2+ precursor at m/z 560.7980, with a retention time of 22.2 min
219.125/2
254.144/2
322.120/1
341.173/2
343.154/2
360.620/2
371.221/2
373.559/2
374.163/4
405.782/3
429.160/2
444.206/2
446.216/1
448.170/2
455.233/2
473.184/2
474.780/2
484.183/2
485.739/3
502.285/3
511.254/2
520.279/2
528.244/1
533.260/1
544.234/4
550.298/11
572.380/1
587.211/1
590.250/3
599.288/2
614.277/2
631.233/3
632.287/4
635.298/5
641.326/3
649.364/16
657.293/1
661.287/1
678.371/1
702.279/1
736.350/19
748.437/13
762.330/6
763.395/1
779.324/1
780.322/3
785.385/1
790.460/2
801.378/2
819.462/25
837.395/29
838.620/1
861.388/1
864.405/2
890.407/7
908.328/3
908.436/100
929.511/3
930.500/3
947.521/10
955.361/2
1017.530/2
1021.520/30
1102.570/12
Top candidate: VLATTDMEIK
Confidence: 99%
Also possible: none
Formula: C48H85N11O17S
Error: -2.8 ppm
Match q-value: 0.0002
Species: Periconia digitata
Order taken from the database: M7-E8, I9-K10
Fragment ions: 371.221: y3-H2O, 446.216: y8-NH3^2, 511.254: y9^2, 520.279: y4, 635.298: y5, 736.350: y6, 837.395: y7, 861.388: b8, 890.407: y8-H2O, 908.436: y8, 1021.520: y9

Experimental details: The sample was obtained from Periconia digitata. Recorded for this sample: strain: Y3 (CNCM I-4278); material: mycelium. Proteolysis: trypsin. Instrument: timsTOF Pro.